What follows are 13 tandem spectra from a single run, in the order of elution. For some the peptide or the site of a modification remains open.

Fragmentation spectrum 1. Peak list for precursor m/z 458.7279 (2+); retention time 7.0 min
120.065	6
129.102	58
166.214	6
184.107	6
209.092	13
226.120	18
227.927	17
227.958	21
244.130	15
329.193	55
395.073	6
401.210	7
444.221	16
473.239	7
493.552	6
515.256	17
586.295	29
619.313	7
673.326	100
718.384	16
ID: DKSAADGPR
Posterior probability: 99%
Mods: none
Molecular formula: C36H61N13O15
Precursor error: +0.3 ppm
Share of listed intensity explained: 62%
Peak annotations:
b2-H2O	226.12
b2	244.13
y3	329.19
y8(2+)	401.21
y4	444.22
b5	473.24
y5	515.26
y6	586.30
y7	673.33

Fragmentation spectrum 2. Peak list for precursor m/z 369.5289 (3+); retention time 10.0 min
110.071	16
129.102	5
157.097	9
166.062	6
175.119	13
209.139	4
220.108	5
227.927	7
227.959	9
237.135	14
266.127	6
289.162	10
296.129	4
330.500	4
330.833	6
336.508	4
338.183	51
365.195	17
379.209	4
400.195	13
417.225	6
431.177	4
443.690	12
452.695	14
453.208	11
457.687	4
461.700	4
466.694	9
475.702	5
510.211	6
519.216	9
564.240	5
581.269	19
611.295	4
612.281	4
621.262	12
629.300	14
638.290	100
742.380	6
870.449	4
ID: VHQLET(-18.01)QNR
Posterior probability: 60%
Close rivals: VHQLE(-18.01)TQNR, 30%
Same sequence; the site is what is uncertain.
Peak annotations for the first candidate:
imm(H)	110.07
y1	175.12
a2	209.14
b2	237.14
y2	289.16
y8(3+)	336.51
b3	365.20
int HQL	379.21
y3-NH3	400.20
y3	417.23
y5-H2O	611.30
y5-NH3	612.28
y5	629.30
y6	742.38
y7	870.45

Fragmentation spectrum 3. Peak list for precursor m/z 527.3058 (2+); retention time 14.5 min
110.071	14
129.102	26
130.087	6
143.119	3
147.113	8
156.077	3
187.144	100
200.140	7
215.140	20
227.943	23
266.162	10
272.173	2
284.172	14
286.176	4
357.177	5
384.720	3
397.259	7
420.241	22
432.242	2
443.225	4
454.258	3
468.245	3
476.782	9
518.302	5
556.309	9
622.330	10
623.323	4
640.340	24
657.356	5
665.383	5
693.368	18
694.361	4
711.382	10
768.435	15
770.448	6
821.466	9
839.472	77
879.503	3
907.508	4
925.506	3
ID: TIAKNELHK
Posterior probability: 99%
Mods: none
Molecular formula: C46H80N14O14
Precursor error: -0.8 ppm
Share of listed intensity explained: 83%
Peak annotations:
imm(H)	110.07
y1-H2O	129.10
y1-NH3	130.09
y1	147.11
a2	187.14
int AK	200.14
b2	215.14
y2-H2O	266.16
y2	284.17
b3	286.18
int NEL	357.18
y6(2+)	384.72
y3	397.26
y7(2+)	420.24
int AKNE	443.23
b8(2+)	454.26
y8(2+)	476.78
precursor-H2O(2+)	518.30
y5-H2O	622.33
y5-NH3	623.32
y5	640.34
b6	657.36
y6	768.44
b7	770.45
y7-H2O	821.47
y7	839.47
a8	879.50
b8	907.51

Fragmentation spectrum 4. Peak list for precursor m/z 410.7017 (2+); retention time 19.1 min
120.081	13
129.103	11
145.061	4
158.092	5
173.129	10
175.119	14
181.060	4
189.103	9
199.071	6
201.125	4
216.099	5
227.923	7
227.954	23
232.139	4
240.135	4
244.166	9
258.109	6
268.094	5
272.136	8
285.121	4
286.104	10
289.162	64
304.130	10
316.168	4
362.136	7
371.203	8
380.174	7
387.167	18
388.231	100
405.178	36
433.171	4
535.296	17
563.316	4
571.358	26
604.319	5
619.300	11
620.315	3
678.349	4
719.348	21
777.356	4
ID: TD(-18.01)SFVGGR
Posterior probability: 60%
Close rivals: TDS(-18.01)FVGGR, 20%; T(-18.01)DSFVGGR, 10%
Same sequence; the site is what is uncertain.
Taxon: Heterocephalus glaber
Peak annotations for the first candidate:
imm(F)	120.08
y1-NH3	158.09
y1	175.12
b2-H2O	181.06
b2	199.07
y2	232.14
a3	258.11
b3-H2O	268.09
y3-NH3	272.14
b3	286.10
y3	289.16
y4-NH3	371.20
y4	388.23
a4	405.18
b4	433.17
y5	535.30
y6-H2O	604.32
y7	719.35

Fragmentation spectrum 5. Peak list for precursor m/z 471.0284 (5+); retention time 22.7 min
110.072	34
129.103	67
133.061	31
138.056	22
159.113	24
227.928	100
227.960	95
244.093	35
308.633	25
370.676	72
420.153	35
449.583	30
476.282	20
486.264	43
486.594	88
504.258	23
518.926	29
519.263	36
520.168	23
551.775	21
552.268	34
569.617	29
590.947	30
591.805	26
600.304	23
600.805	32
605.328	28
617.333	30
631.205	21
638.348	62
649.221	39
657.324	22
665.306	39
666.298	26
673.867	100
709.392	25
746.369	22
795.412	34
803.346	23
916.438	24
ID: none found

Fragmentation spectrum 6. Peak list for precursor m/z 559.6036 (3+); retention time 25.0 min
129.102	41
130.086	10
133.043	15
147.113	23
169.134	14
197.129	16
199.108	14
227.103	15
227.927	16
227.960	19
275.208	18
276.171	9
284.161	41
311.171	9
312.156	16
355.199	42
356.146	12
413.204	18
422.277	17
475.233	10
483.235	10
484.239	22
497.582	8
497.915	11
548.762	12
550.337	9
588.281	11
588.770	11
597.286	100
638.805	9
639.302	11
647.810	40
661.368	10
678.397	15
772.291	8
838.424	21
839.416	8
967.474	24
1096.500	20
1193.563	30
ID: ADT(-18.01)LTPEEC(+57.02)QQFKK
Posterior probability: 45%
Close rivals: AD(-18.01)TLTPEEC(+57.02)QQFKK, 20%; ADTLT(-18.01)PEEC(+57.02)QQFKK, 20%
Same sequence; the site is what is uncertain.
Peak annotations for the first candidate:
y1-H2O	129.10
y1-NH3	130.09
imm(C(cam))	133.04
y1	147.11
int T(-18.01)L-CO	169.13
int T(-18.01)L	197.13
int TP	199.11
int PE	227.10
y2	275.21
int FK	276.17
int DT(-18.01)L	312.16
int PEE	356.15
int DT(-18.01)LT	413.20
y3	422.28
y7-H2O(2+)	475.23
b5	484.24
y12(3+)	497.58
y12(3+) iso1	497.92
y8(2+)	548.76
y4	550.34
y9-H2O(2+)	588.28
y9-NH3(2+)	588.77
y9(2+)	597.29
y10-H2O(2+)	638.81
y10-NH3(2+)	639.30
y10(2+)	647.81
y5-NH3	661.37
y5	678.40
int PEEC(+57.02)QQ	772.29
y6	838.42
y7	967.47
y9	1193.56

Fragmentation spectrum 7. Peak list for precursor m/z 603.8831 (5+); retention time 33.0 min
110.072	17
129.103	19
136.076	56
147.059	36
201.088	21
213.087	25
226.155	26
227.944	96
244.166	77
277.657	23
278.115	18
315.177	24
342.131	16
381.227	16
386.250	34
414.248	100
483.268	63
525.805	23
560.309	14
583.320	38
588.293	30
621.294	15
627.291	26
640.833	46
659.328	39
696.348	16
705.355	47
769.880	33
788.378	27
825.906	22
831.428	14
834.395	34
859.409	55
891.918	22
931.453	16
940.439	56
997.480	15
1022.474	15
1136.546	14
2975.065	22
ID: RASVC(+71.04)AEAYNPDEEEDDAESRIIHPK
Posterior probability: 90%
Mods: propionamide on C5
Molecular formula: C125H195N37O48S
Precursor error: +3.8 ppm
Share of listed intensity explained: 73%
Peak annotations:
imm(H)	110.07
y1-H2O	129.10
imm(Y)	136.08
int AE	201.09
int PD	213.09
y2-H2O	226.16
y2	244.17
int YN	278.12
b3	315.18
int PDE	342.13
y3	381.23
a4	386.25
b4	414.25
y9(2+)	525.81
y10(2+)	583.32
b5	588.29
y16(3+)	627.29
y11(2+)	640.83
b6	659.33
y12-H2O(2+)	696.35
y12(2+)	705.36
y13(2+)	769.88
b7	788.38
y14(2+)	834.40
b8	859.41
y15(2+)	891.92
y16(2+)	940.44
b9	1022.47

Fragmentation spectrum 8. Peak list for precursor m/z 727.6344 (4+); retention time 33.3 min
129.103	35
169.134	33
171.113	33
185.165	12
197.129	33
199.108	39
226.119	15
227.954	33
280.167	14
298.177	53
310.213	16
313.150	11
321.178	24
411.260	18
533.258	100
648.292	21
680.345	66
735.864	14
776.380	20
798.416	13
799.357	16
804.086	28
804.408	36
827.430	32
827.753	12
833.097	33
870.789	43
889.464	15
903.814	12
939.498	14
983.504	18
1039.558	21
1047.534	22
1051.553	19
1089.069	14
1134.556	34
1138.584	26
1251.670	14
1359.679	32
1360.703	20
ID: TPVLSPQ(+0.98)RPLTTQQPQSGTLKDPDSSK
Posterior probability: 25%
Close rivals: TPVLSPQRPLTTQ(+0.98)QPQSGTLKDPDSSK, 25%; TPVLSPQRPLTTQQ(+0.98)PQSGTLKDPDSSK, 25%; TPVLSPQRPLTTQQPQSGTLKDPDSSK picked at isotope +1, 10%; none of these, 15%
Peak annotations for the first candidate:
y1-H2O	129.10
int PV-CO	169.13
a2	171.11
int PV	197.13
b2	199.11
int QP	226.12
b3-H2O	280.17
b3	298.18
int PVL	310.21
int PQS	313.15
y3	321.18
b4	411.26
y5	533.26
y6	648.29
y13(2+)	680.35
y14-NH3(2+)	735.86
y7	776.38
y22(3+)	804.09
y23(3+)	833.10
y24(3+)	870.79
y8	889.46
y25(3+)	903.81
y10	1047.53
y11	1134.56
y13	1359.68

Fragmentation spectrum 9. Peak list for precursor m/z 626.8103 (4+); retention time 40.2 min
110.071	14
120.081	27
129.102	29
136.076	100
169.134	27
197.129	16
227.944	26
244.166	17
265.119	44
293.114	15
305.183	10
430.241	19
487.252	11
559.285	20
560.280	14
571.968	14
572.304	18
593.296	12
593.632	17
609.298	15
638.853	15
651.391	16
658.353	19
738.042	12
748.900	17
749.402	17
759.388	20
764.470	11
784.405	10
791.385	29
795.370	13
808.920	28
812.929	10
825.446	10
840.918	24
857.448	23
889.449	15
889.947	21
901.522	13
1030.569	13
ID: YETEKNN(+0.98)GAGYFVEHLAFKGTK
Posterior probability: 70%
Close rivals: YETEKN(+0.98)NGAGYFVEHLAFKGTK, 15%; none of these, 15%
Same sequence; the site is what is uncertain.
Peak annotations for the first candidate:
imm(H)	110.07
imm(F)	120.08
y1-H2O	129.10
imm(Y)	136.08
a2	265.12
b2	293.11
y3	305.18
y11(2+)	638.85
y6	651.39
y20(3+)	738.04
y13(2+)	748.90
y13(2+) iso1	749.40
y7	764.47
y15(2+)	812.93
y8	901.52
y9	1030.57

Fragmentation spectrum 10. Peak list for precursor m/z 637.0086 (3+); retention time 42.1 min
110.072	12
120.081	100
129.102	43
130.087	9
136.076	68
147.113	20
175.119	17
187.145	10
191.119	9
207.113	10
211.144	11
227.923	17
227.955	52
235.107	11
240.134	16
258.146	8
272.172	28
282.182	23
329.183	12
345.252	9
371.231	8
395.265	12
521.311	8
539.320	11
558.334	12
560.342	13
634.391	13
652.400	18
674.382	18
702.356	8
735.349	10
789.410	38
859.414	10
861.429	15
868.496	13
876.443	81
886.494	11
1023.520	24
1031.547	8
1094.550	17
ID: EKPLALYAFSN(+0.98)NSQVVK
Posterior probability: 85%
Close rivals: EKPLALYAFSNN(+0.98)SQVVK, 10%
Same sequence; the site is what is uncertain.
Mods: deamidation on N11
Molecular formula: C87H137N21O27
Precursor error: +2.5 ppm
Share of listed intensity explained: 77%
Taxon: Heterocephalus glaber
Peak annotations for the first candidate:
imm(F)	120.08
y1-H2O	129.10
y1-NH3	130.09
imm(Y)	136.08
y1	147.11
int YA-CO	207.11
int PL	211.14
int YA	235.11
b2-H2O	240.13
b2	258.15
int PLA	282.18
y6-NH3(2+)	329.18
y3	345.25
int PLAL	395.27
b5-H2O	521.31
b5	539.32
int PLALY	558.33
y5	560.34
b6-H2O	634.39
b6	652.40
y6	674.38
y7	789.41
y8-NH3	859.41
b8-H2O	868.50
y8	876.44
b8	886.49
y9	1023.52
y10	1094.55

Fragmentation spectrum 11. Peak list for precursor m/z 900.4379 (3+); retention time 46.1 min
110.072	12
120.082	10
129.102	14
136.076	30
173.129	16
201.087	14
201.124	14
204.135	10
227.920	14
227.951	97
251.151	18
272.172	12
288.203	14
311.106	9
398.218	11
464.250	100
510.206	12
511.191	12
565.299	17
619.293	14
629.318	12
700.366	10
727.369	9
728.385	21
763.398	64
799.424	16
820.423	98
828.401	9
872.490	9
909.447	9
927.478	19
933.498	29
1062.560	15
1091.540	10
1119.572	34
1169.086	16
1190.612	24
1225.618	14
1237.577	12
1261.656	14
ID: VTN(+0.98)GELLAQYM(+15.99)AEAAGELGPTTPYGK picked at isotope +1
Posterior probability: 90%
Mods: deamidation on N3 and oxidation on M11
Molecular formula: C118H184N28O42S
Share of listed intensity explained: 67%
Peak annotations:
y1-H2O	129.10
imm(Y)	136.08
a2	173.13
int AE	201.09
b2	201.12
y2	204.14
int YM(+15.99)	311.11
y4	464.25
int AQYM(+15.99)	510.21
int YM(+15.99)AE	511.19
y5	565.30
b7	728.39
y7	763.40
b8	799.42
y8	820.42
b9	927.48
y9	933.50
y10	1062.56
y11	1119.57
y12	1190.61
b11	1237.58
y13	1261.66

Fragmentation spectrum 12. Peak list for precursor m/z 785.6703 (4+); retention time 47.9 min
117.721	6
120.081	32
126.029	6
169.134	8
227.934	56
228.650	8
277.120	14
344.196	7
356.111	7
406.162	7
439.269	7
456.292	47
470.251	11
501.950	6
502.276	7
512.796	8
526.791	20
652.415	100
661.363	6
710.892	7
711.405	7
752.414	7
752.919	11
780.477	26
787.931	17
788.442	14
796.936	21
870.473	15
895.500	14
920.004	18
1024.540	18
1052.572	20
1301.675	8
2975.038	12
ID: TKHKSEVEIPATVTAFVFEEDGAPVPALR picked at isotope +1
Posterior probability: 90%
Mods: none
Molecular formula: C142H224N36O44
Share of listed intensity explained: 74%
Taxon: Heterocephalus glaber
Peak annotations:
imm(F)	120.08
y4(2+)	228.65
int FE	277.12
int FEE	406.16
y4-NH3	439.27
y4	456.29
b8(2+)	470.25
b9(2+)	526.79
y6	652.42
b12(2+)	661.36
b13(2+)	710.89
b14-H2O(2+)	752.41
b14-H2O(2+) iso1	752.92
y8	780.48
b15-H2O(2+)	787.93
b15(2+)	796.94
b16(2+)	870.47
y9	895.50
b17(2+)	920.00
y10	1024.54
b9	1052.57

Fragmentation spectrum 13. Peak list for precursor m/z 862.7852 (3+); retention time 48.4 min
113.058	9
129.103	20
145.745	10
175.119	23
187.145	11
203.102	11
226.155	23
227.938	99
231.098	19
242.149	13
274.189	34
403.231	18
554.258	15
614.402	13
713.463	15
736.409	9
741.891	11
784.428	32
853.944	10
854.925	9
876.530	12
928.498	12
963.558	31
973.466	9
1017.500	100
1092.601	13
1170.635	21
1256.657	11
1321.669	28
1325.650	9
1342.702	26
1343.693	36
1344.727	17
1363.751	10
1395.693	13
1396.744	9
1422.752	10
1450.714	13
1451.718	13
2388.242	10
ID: TEISFRPADPKSYESYVLNIVR picked at isotope +2
Posterior probability: 90%
Mods: none
Molecular formula: C117H182N30O36
Share of listed intensity explained: 46%
Peak annotations:
y1	175.12
a2	203.10
int PK	226.16
b2	231.10
y2	274.19
y5	614.40
y6	713.46
y13(2+)	784.43
b15(2+)	854.93
y7	876.53
y8	963.56
b9	1017.50
y9	1092.60
y11-NH3	1325.65
y11	1342.70

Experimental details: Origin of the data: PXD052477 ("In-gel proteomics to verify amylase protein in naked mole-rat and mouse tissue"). Species listed for the study: Mus musculus and Heterocephalus glaber. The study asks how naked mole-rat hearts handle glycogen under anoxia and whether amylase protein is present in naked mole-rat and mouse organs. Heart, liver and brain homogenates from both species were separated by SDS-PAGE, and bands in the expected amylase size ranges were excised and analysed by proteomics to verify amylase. Recorded for this sample: extract: in-gel tryptic digest. Protein digestion was performed with trypsin. Peptides were fragmented with HCD and the spectra were recorded on Orbitrap Exploris 480.